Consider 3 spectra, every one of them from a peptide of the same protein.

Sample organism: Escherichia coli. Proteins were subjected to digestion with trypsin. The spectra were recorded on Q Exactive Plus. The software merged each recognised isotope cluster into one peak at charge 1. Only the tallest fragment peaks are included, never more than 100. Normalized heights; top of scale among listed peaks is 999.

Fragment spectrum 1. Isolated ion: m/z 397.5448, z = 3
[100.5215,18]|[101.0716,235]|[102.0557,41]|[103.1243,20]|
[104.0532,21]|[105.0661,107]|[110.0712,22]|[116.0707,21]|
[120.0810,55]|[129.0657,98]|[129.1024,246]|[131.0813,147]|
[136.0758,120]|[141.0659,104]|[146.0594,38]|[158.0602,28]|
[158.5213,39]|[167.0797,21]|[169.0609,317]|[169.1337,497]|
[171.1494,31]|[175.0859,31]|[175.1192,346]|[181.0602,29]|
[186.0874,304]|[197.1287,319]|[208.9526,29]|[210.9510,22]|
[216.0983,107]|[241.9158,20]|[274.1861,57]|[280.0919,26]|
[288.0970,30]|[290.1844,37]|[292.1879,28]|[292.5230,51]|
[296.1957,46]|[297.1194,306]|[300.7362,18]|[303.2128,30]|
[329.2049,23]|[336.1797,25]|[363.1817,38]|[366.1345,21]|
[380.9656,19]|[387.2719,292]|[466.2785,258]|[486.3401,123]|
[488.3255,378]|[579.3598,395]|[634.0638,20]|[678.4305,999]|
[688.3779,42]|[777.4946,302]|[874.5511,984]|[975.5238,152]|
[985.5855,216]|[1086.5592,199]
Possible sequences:
1) SQMDDKVLVR	secure
Peak identities: 175.1192 y1; 274.1861 y2; 387.2719 y3; 486.3401 y4; 975.5238 y8; 216.0983 b2; 1086.5592 y9-NH3; 101.0716 immonium Q; 104.0532 immonium M

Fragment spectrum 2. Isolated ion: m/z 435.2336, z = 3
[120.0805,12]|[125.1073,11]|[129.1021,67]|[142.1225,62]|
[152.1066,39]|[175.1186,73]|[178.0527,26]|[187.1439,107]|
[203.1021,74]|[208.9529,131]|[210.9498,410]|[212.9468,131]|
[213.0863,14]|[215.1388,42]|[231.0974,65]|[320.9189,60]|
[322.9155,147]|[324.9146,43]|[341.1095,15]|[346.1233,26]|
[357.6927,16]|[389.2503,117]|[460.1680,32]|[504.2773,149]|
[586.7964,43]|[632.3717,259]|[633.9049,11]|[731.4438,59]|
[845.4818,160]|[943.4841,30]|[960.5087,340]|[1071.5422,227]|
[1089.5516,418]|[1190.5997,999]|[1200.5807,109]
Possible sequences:
1) LTEDNVKDTLR	secure
Peak identities: 175.1186 y1; 389.2503 y3; 504.2773 y4; 632.3717 y5; 731.4438 y6; 845.4818 y7; 960.5087 y8; 1089.5516 y9; 1190.5997 y10; 215.1388 b2; 943.4841 y8-NH3; 1071.5422 y9-H2O; 586.7964 y10-H2O^2; 187.1439 a2; 203.1021 int(TE-CO); 213.0863 int(TE-H2O); 231.0974 int(TE); 346.1233 int(TED); 460.1680 int(TEDN)

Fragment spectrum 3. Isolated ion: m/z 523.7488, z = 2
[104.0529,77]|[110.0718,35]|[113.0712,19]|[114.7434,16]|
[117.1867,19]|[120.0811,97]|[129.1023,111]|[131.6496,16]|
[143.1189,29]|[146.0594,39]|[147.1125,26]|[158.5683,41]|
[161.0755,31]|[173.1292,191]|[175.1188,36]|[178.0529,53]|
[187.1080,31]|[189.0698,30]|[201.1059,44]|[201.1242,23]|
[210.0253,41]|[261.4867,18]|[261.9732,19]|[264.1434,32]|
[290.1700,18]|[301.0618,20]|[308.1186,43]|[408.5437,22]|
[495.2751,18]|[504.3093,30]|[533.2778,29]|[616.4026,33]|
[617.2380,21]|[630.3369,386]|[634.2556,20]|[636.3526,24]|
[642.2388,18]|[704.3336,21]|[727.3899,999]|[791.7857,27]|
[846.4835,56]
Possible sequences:
1) GMMPPGFPGR	secure
Peak identities: 175.1188 y1; 630.3369 y6; 727.3899 y7; 189.0698 b2; 161.0755 a2; 104.0529 immonium M; 120.0811 immonium F

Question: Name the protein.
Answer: Signal recognition particle protein (ffh, P0AGD9).

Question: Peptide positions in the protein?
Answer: LTEDNVKDTLR (22-32), SQMDDKVLVR (366-375), GMMPPGFPGR (444-453).

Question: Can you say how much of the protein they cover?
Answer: They account for 31 of the protein's 453 residues (7%).